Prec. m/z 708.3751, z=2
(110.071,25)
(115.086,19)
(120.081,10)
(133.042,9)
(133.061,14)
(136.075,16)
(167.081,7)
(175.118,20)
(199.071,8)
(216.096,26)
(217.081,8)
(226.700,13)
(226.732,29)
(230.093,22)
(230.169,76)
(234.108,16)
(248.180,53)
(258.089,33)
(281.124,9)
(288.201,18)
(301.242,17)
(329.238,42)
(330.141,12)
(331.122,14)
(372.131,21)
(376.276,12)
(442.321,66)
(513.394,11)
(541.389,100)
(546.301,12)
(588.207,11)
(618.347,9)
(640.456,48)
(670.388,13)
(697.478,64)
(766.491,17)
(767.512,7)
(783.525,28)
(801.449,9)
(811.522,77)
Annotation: 133.061 is y1 +N; 234.108 is y2 +T; 329.238 is b1 +(+229.16)-V; 442.321 is b2 +L; 541.389 is b3 +V; 640.456 is b4 +V; 697.478 is b5 +G; 811.522 is b6 +N; 216.096 is y2-H2O; 217.081 is y2-NH3; 330.141 is y3-H2O; 331.122 is y3-NH3; 588.207 is y5-NH3; 301.242 is a1; 513.394 is a3; 783.525 is a6; 230.093 is PC(+57.02)-CO internal; 258.089 is PC(+57.02) internal; 372.131 is NPC(+57.02) internal; 133.042 is immonium C(cam); 230.169 is whole tag
Ranking:
1. (+229.16)-VLVVGNPC(+57.02)NTN [secure]
Calculated monoisotopic mass: 1414.7441 Da | Precursor error: -6.0 ppm | Share of listed intensity explained: 70% | Cleavages seen: 8 of 10 | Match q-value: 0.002 | Measured neutral mass: 1414.736 Da | Peptide ends: one end was not made by the enzyme

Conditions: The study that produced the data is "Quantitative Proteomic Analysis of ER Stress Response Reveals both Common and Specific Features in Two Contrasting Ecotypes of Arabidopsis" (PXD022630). The sample originates from Arabidopsis thaliana. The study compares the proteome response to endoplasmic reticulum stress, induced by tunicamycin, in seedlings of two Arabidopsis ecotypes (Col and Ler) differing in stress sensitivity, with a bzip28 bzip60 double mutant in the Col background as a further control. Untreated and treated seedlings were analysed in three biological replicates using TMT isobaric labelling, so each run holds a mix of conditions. The enzyme used for digestion was trypsin. Spectra were recorded on Q Exactive using HCD fragmentation.